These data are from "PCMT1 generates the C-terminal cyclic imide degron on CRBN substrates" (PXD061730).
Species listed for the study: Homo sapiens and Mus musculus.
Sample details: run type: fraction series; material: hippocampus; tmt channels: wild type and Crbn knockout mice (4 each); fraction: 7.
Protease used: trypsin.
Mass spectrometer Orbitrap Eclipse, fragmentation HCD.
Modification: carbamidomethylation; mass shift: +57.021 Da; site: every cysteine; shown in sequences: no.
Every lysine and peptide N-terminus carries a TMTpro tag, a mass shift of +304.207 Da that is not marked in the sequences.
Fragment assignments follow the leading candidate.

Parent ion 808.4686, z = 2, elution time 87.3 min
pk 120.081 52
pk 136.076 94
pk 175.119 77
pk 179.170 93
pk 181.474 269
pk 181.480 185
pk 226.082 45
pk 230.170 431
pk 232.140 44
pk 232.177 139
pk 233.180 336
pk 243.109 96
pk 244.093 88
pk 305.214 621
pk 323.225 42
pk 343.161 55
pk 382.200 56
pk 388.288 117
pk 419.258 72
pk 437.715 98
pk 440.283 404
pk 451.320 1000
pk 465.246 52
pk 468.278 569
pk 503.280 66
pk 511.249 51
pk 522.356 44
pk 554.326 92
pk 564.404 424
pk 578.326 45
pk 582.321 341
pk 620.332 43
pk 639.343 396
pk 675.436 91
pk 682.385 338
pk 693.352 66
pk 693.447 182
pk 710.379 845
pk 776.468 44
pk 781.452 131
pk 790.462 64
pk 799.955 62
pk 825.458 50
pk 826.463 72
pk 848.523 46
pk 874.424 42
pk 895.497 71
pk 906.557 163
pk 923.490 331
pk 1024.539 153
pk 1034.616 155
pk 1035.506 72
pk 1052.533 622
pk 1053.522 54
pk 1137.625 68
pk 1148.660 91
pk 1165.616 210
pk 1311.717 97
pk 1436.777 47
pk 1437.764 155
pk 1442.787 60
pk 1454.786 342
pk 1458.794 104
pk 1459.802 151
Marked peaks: 451.320 [y1] | 710.379 [b4] | 1052.533 [b7] | 305.214 [whole tag] | 468.278 [b1] | 564.404 [y2] | 440.283 [a1] | 639.343 [b3] | 582.321 [b2] | 682.385 [a4] | 923.490 [b6] | 1165.616 [b8] | 693.447 [y3] | 906.557 [y5] | 1034.616 [y7] | 1024.539 [a7] | 243.109 [internal NGA] | 136.076 [imm Y] | 554.326 [a2] | 1148.660 [y8] | 675.436 [y3-H2O] | 244.093 [internal NE] | 1035.506 [b7-NH3] | 895.497 [a6] | 1137.625 [a8] | 693.352 [b4-NH3] | 790.462 [y4-NH3] | 799.955 [prec-NH3++] | 343.161 [internal VNE] | 226.082 [internal NE-H2O]
Possible sequences: {"YNGAVNEIK": 0.99}
Molecular formula: C60[13C]14H120N14[15N]4O21 | Calculated mass: 1614.9227 Da | Precursor error: -0.0 ppm | Intensity explained: 68% | Precursor neutral mass: 1614.923 Da